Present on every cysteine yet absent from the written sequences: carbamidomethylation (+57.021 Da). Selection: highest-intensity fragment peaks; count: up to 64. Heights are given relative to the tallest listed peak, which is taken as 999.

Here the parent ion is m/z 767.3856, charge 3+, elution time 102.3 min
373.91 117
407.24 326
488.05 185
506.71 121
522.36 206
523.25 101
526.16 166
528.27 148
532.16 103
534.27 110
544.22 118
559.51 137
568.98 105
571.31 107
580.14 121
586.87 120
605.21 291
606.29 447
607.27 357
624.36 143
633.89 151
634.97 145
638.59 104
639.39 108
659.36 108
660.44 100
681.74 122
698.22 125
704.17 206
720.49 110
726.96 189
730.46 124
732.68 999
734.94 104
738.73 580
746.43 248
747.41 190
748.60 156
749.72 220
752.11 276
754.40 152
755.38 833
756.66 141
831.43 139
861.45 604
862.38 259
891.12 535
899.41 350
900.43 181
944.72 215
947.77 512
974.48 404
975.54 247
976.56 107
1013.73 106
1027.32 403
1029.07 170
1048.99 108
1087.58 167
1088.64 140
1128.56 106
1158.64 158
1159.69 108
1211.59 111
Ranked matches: {"QNK[+42.0106]DLMELQALIDSHFEAR": "about even", "[+42.0106]-QNKDLMELQALIDSHFEAR": "less likely"}
Taxon: Mus musculus; Measured neutral mass: 2299.135 Da
Fragment annotation (top candidate):
373.91: y6(2+)
522.36: y4
528.27: b4
544.22: y9(2+)
580.14: y10(2+)
659.36: y5
720.49: b12(2+)
746.43: y6
754.40: b6-H2O
755.38: b6-NH3
861.45: y7
862.38: y7+i
944.72: y16(2+)
974.48: y8
975.54: y8+i
1087.58: y9
1088.64: y9+i
1158.64: y10
1159.69: y10+i

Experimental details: Species sampled: Mus musculus. Experimental condition: strain: C57BL/6J; material: soleus muscle; treatment: hypergravity. Proteolytic enzyme: trypsin. The peptides were measured on LTQ Orbitrap Elite. The fragment scans are low resolution (about ±0.5 m/z).